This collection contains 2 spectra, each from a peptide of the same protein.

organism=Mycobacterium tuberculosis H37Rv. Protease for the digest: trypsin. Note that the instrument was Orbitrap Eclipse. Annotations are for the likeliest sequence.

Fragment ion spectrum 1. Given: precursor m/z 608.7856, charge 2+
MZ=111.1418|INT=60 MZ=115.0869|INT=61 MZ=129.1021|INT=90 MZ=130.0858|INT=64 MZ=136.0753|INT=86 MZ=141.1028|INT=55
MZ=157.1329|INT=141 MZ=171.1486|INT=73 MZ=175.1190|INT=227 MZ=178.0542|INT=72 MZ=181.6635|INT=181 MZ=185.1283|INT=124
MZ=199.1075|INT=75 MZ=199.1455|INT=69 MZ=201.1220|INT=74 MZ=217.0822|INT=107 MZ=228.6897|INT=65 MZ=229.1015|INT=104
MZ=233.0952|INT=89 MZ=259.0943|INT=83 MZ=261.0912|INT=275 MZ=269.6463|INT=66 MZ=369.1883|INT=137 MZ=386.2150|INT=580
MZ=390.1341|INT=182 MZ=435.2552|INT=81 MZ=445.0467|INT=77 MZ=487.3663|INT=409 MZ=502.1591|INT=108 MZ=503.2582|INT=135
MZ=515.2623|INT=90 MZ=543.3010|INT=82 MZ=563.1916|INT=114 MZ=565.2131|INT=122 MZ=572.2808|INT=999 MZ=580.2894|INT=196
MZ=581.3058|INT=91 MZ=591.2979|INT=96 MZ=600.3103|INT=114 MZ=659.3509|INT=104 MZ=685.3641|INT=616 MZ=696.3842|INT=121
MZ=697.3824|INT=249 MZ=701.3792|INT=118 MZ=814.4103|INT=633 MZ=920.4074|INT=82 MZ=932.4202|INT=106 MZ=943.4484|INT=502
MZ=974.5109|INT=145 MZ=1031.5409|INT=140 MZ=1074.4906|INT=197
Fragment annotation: 175.12 y1 +R, 386.22 y3 +PN, 515.26 y4 +E, 572.28 y5 +G, 685.36 y6 +L, 814.41 y7 +E, 943.45 y8 +E, 1074.49 y9 +M, 369.19 y3-17, 115.09 a2, 233.10 internal ME-28, 259.09 internal EE, 261.09 internal ME, 390.13 internal MEE
Likeliest peptide: AAMEELGEPNR (99%)

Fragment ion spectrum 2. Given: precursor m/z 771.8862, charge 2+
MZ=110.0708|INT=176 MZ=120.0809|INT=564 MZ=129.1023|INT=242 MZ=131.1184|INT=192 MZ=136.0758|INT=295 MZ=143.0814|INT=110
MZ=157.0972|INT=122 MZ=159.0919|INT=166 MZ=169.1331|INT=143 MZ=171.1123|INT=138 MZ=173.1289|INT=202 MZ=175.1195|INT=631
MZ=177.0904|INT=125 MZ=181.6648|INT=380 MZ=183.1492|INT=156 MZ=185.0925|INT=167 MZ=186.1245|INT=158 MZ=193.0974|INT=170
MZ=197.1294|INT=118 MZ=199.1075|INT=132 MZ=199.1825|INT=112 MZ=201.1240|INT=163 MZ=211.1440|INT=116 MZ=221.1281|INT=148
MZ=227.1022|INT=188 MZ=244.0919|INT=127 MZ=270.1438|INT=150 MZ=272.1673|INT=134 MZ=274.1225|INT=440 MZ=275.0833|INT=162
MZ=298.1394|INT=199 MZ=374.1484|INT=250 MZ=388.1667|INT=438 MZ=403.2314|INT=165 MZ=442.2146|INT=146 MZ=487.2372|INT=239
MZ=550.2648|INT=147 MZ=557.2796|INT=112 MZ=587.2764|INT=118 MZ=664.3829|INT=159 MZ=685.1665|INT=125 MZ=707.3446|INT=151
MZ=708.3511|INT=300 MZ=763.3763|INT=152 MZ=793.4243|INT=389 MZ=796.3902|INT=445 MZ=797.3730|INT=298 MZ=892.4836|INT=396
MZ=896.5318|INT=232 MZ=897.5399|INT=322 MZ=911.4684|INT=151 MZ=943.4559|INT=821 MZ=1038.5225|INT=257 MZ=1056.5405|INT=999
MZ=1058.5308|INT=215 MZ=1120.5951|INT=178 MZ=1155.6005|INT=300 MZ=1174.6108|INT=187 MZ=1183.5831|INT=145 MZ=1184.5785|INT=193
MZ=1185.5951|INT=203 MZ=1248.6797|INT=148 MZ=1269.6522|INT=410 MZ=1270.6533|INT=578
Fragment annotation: 175.12 y1 +R, 403.23 y3 +LD, 796.39 y6 +TYE, 943.46 y7 +F, 1056.54 y8 +L, 1155.60 y9 +V, 1269.65 y10 +N, 274.12 b2 +LC(cam), 388.17 b3 +N, 487.24 b4 +V, 1038.52 y8-18, 763.38 prec-17(2+), 374.15 internal C(cam)NV, 120.08 imm. F, 136.08 imm. Y, 1270.65 y10 13C
Likeliest peptide: LC(cam)NVLFTYELDR (99%)

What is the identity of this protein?
Probable dehydrogenase/reductase (Rv0303, O07230).

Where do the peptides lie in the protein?
AAMEELGEPNR (44-54), LCNVLFTYELDR (182-193).

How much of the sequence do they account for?
23 out of 302 residues (8%).